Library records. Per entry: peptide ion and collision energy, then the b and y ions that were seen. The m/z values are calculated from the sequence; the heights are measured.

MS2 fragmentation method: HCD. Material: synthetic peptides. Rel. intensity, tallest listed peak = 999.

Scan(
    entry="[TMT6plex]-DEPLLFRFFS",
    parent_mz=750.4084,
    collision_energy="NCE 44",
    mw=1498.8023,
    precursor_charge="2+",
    data=[(253.118, 110, "y2"), (345.197, 919, "b1"), (474.240, 849, "b2"), (550.819, 150, "b7²⁺"), (556.288, 80, "y4"), (571.292, 420, "b3"), (684.377, 999, "b4"), (697.887, 20, "b9²⁺"), (703.356, 70, "y5"), (797.461, 450, "b5"), (816.440, 50, "y6"), (929.524, 50, "y7"), (944.529, 90, "b6"), (1026.577, 310, "y8"), (1155.620, 180, "y9")]
)

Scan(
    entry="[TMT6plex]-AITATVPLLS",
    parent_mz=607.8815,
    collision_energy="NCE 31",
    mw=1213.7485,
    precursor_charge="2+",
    data=[(219.134, 170, "y2"), (414.291, 30, "b2"), (429.271, 400, "y4"), (515.339, 30, "b3"), (586.376, 110, "b4"), (687.424, 440, "b5"), (786.492, 999, "b6"), (883.545, 20, "b7"), (996.629, 270, "b8")]
)

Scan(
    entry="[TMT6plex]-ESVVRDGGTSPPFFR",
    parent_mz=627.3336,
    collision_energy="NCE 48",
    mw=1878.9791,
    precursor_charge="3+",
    data=[(175.119, 999, "y1"), (283.658, 30, "y4²⁺"), (322.187, 150, "y2"), (332.184, 40, "y5²⁺"), (359.213, 390, "b1"), (400.745, 70, "b5²⁺"), (446.245, 789, "b2"), (458.258, 120, "b6²⁺"), (469.256, 70, "y3"), (486.769, 30, "b7²⁺"), (515.280, 130, "b8²⁺"), (545.313, 669, "b3"), (565.804, 160, "b9²⁺"), (566.309, 360, "y4"), (609.320, 300, "b10²⁺"), (644.382, 220, "b4"), (657.846, 20, "b11²⁺"), (663.361, 300, "y5"), (706.373, 20, "b12²⁺"), (750.393, 70, "y6"), (761.394, 30, "y14²⁺"), (851.441, 20, "y7"), (908.462, 20, "y8"), (915.510, 10, "b6"), (965.484, 110, "y9"), (1080.511, 50, "y10")]
)

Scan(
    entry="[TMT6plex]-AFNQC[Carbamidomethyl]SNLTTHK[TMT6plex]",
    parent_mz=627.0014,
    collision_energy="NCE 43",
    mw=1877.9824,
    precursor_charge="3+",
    data=[(257.171, 360, "y2²⁺"), (301.207, 400, "b1"), (307.695, 80, "y3²⁺"), (358.219, 50, "y4²⁺"), (376.276, 999, "y1"), (448.276, 509, "b2"), (513.335, 549, "y2"), (562.319, 589, "b3"), (614.382, 330, "y3"), (690.377, 470, "b4"), (715.430, 240, "y4"), (828.514, 50, "y5"), (850.408, 130, "b5"), (937.440, 70, "b6"), (942.557, 20, "y6"), (1029.589, 30, "y7"), (1051.483, 190, "b7")]
)

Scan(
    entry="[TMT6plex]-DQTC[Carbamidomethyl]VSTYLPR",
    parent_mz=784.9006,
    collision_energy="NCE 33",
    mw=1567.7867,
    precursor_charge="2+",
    data=[(175.119, 290, "y1"), (272.172, 689, "y2"), (345.197, 999, "b1"), (385.256, 160, "y3"), (473.256, 320, "b2"), (548.319, 110, "y4"), (574.303, 210, "b3"), (649.367, 90, "y5"), (734.334, 310, "b4"), (736.399, 230, "y6"), (833.402, 250, "b5"), (835.467, 100, "y7"), (920.435, 140, "b6"), (995.498, 140, "y8"), (1021.482, 220, "b7"), (1096.546, 170, "y9"), (1184.546, 260, "b8"), (1224.604, 310, "y10"), (1297.630, 240, "b9"), (1394.682, 40, "b10")]
)

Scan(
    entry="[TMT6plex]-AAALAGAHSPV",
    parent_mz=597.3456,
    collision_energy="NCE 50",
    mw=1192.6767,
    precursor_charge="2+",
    data=[(215.139, 669, "y2"), (301.207, 390, "b1"), (302.171, 40, "y3"), (372.244, 579, "b2"), (443.282, 999, "b3"), (556.366, 659, "b4"), (627.403, 380, "b5"), (684.424, 659, "b6"), (755.461, 120, "b7")]
)

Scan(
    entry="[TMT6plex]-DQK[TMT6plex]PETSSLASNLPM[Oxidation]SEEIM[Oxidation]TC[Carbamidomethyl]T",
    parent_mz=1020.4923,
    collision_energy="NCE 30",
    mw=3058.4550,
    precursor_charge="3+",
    data=[(280.096, 122, "y2"), (345.197, 82, "b1"), (381.144, 82, "y3"), (415.760, 20, "b3²⁺"), (528.179, 82, "y4"), (528.808, 41, "b5²⁺"), (666.364, 82, "b8²⁺"), (722.906, 163, "b9²⁺"), (758.425, 326, "b10²⁺"), (801.941, 122, "b11²⁺"), (830.514, 61, "b3"), (858.962, 550, "b12²⁺"), (915.504, 999, "b13²⁺"), (1037.548, 82, "b15²⁺"), (1081.064, 61, "b16²⁺"), (1145.585, 82, "b17²⁺"), (1210.107, 224, "b18²⁺"), (1230.469, 82, "y10"), (1266.649, 102, "b19²⁺"), (1340.167, 61, "b20²⁺"), (1830.001, 61, "b13")]
)

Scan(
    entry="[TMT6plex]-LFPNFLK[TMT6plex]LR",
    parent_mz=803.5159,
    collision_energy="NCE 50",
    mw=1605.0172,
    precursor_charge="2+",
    data=[(175.119, 440, "y1"), (288.203, 80, "y2"), (343.254, 999, "b1"), (490.323, 330, "b2"), (645.461, 50, "y3"), (701.418, 110, "b4"), (758.545, 40, "y4"), (848.487, 70, "b5"), (961.571, 50, "b6"), (1116.709, 90, "y7"), (1263.777, 30, "y8")]
)

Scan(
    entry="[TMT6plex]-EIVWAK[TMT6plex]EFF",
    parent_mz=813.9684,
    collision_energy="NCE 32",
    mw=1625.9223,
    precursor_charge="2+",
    data=[(359.213, 839, "b1"), (472.297, 789, "b2"), (571.365, 829, "b3"), (593.373, 440, "b6²⁺"), (657.895, 999, "b7²⁺"), (731.429, 939, "b8²⁺"), (757.445, 400, "b4"), (799.455, 280, "y4"), (828.482, 220, "b5"), (870.492, 480, "y5"), (1056.572, 470, "y6"), (1155.640, 320, "y7"), (1268.724, 100, "y8")]
)

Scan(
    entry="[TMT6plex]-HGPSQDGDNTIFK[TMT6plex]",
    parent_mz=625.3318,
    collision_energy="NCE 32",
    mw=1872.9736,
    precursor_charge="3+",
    data=[(261.155, 10, "b3²⁺"), (262.176, 10, "y2²⁺"), (304.671, 20, "b4²⁺"), (367.229, 150, "b1"), (368.701, 40, "b5²⁺"), (376.276, 280, "y1"), (424.251, 90, "b2"), (426.214, 160, "b6²⁺"), (454.725, 60, "b7²⁺"), (512.238, 240, "b8²⁺"), (523.344, 999, "y2"), (569.260, 240, "b9²⁺"), (608.335, 60, "b4"), (619.784, 150, "b10²⁺"), (636.428, 290, "y3"), (736.394, 70, "b5"), (737.476, 80, "y4"), (908.442, 30, "b7"), (966.546, 10, "y6"), (1023.469, 80, "b8"), (1137.512, 40, "b9"), (1238.560, 10, "b10")]
)